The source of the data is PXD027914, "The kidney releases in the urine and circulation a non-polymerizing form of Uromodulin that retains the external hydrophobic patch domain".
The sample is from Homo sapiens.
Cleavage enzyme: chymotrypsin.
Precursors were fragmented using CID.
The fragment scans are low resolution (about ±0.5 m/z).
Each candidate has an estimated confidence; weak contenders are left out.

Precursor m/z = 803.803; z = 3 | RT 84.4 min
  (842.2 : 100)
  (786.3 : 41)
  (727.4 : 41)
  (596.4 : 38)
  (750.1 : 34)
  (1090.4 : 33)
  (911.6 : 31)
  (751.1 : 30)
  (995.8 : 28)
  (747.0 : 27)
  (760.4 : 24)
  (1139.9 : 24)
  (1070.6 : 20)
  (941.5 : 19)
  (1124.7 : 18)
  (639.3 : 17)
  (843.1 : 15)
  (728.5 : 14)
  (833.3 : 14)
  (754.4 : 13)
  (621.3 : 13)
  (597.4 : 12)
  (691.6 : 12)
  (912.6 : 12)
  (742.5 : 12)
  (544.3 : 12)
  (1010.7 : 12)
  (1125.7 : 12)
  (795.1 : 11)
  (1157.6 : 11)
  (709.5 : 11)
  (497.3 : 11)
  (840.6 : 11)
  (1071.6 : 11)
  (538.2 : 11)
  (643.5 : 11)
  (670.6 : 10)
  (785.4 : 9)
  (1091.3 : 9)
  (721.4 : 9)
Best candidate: MGQQVAKVVESKNVALPKGTIVL - 99%
Mods: none; Molecular formula: C107H189N29O31S; Monoisotopic mass: 2408.3825 Da; Share of listed intensity explained: 61%; Bonds covered: 10 of 22; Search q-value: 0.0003; Protein match: Prostaglandin reductase 1 (PTGR1, Q14914); Location: 64-86; Organism: Homo sapiens; Precursor neutral mass: 2408.387 Da
Labelled peaks: y7 (727.4) | y8 (840.6) | y9 (911.6) | y10 (1010.7) | y11 (1124.7) | y13++ (670.6) | b5 (544.3) | b9 (941.5) | b10 (1070.6) | b11 (1157.6) | b12++ (643.5) | b14++ (750.1) | b15++ (785.4) | b16++ (842.2) | b21++ (1090.4) | y7-H2O (709.5) | b13-H2O++ (691.6) | y22+++ or b22+++ (760.4) | y22++ or b22++ (1139.9) | y7 isotope (728.5) | y9 isotope (912.6) | b10 isotope (1071.6) | y11 isotope (1125.7)